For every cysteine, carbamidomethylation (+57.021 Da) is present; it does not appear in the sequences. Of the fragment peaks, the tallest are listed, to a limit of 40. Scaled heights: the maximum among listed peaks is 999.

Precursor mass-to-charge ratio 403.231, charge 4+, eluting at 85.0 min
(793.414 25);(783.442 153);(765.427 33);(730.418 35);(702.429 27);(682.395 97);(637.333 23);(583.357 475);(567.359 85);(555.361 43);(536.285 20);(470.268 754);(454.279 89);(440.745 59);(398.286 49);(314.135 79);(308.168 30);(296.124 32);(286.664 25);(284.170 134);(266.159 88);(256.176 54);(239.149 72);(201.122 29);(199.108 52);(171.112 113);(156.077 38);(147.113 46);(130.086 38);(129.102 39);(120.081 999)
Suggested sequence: VRVDLFPTDIGLHK (near certain)
Modified residues: none | Molecular formula: C74H120N20O20 | Calculated monoisotopic mass: 1608.8988 Da | Matched intensity: 95% | From protein: Protein-glutamine gamma-glutamyltransferase 2 (Tgm2, Q9WVJ6) | Taxon: Rattus norvegicus
Peak assignments: 147.113 -> y1+; 284.170 -> y2+; 454.279 -> y4+; 567.359 -> y5+; 682.395 -> y6+; 783.442 -> y7+; 440.745 -> y8++; 256.176 -> b2+; 470.268 -> b4+; 583.357 -> b5+; 730.418 -> b6+; 129.102 -> y1-H2O+; 130.086 -> y1-NH3+; 266.159 -> y2-H2O+; 765.427 -> y7-H2O+; 239.149 -> b2-NH3+; 120.081 -> b2-NH3++; 555.361 -> a5+; 702.429 -> a6+; 171.112 -> internal-IG; 199.108 -> internal-PT; 296.124 -> internal-PTD-H2O; 308.168 -> internal-GLH; 314.135 -> internal-PTD

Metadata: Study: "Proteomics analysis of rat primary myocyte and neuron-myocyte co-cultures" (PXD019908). The sample was sourced from Rattus norvegicus. Digestion of the proteins employed trypsin. What were the spectra measured on? Q Exactive.